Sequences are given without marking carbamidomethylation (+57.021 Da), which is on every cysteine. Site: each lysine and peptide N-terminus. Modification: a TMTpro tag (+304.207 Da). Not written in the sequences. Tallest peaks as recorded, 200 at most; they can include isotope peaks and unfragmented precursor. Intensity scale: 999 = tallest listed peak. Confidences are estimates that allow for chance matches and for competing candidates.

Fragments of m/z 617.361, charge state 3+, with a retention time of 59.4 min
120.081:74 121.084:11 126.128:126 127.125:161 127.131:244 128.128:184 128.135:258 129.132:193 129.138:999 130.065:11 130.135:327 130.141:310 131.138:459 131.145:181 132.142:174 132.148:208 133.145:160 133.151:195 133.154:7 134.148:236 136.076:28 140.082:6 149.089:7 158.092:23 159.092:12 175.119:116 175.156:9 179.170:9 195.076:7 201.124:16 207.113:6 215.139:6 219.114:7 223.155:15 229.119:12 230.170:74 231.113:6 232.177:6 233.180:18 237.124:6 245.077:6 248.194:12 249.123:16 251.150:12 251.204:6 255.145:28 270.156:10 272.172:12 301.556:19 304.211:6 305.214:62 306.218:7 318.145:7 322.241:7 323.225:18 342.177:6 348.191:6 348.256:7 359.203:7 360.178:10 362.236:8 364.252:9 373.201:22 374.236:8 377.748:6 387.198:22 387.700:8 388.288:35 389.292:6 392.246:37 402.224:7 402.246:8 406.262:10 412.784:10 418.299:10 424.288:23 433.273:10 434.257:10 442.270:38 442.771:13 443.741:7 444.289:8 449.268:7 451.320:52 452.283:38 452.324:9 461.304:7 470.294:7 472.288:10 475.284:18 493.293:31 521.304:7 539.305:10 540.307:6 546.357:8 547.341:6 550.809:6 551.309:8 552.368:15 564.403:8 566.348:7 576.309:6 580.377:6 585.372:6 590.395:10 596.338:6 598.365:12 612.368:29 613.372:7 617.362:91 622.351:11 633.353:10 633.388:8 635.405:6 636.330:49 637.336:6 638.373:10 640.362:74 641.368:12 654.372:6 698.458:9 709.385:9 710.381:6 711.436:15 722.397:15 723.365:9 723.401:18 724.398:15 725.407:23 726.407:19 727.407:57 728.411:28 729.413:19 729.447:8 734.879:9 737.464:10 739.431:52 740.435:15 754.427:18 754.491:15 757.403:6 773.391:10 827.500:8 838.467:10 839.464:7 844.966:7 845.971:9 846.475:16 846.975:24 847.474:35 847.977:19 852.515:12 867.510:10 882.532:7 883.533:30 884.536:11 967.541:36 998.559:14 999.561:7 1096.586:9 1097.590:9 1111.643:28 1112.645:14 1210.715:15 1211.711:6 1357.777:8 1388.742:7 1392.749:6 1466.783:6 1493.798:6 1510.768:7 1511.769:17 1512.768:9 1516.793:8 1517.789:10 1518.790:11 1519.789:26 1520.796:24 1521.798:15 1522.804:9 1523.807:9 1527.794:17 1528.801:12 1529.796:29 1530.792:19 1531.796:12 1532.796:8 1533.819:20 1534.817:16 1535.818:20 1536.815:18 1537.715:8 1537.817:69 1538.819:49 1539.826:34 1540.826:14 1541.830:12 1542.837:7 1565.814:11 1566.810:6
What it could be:
  STFVLDEFKR 99%
Calculated mass: 1849.0595 Da
Intensity explained: 73%
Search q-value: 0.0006
Neutral mass: 1849.061 Da
Order not fixed by the main ion series: none
Peak labels:
m/z 129.138: reporter ion
m/z 131.138: reporter ion
m/z 130.135: reporter ion
m/z 130.141: reporter ion
m/z 128.135: reporter ion
m/z 127.131: reporter ion
m/z 134.148: reporter ion
m/z 132.148: reporter ion
m/z 133.151: reporter ion
m/z 129.132: reporter ion
m/z 128.128: reporter ion
m/z 131.145: reporter ion
m/z 132.142: reporter ion
m/z 127.125: reporter ion
m/z 133.145: reporter ion
m/z 126.128: reporter ion
m/z 175.119: y1
m/z 617.362: p(3+)
m/z 120.081: imm(F)
m/z 640.362: b3
m/z 305.214: tag ion
m/z 739.431: b4
m/z 442.270: y4(2+)
m/z 392.246: b1
m/z 967.541: b6
m/z 493.293: b2
m/z 883.533: y4
m/z 612.368: a3
m/z 1111.643: y6
m/z 158.092: y1-17
m/z 475.284: b2-18
m/z 754.491: y3
m/z 711.436: a4
m/z 740.435: b4+i
m/z 1210.715: y7
m/z 998.559: y5
m/z 1112.645: y6+i
m/z 442.771: y4(2+)+i
m/z 852.515: b5
m/z 641.368: b3+i
m/z 121.084: imm(F)+i
m/z 622.351: b3-18
m/z 884.536: y4+i
m/z 737.464: y3-17
m/z 590.395: y2-17
m/z 1096.586: b7
m/z 364.252: a1
m/z 1097.590: b7+i
m/z 1357.777: y8
m/z 613.372: a3+i
m/z 133.154: reporter ion
m/z 999.561: y5+i
m/z 306.218: tag ion+i
m/z 348.191: int. TFV
m/z 304.211: y2(2+)
m/z 377.748: y3(2+)
m/z 1211.711: y7+i

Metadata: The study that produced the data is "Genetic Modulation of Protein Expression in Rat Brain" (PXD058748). The sample is from Rattus norvegicus. Experimental condition: material: whole brain. The enzyme used for digestion was trypsin. Fragmentation was carried out by HCD, with Orbitrap Fusion as the instrument.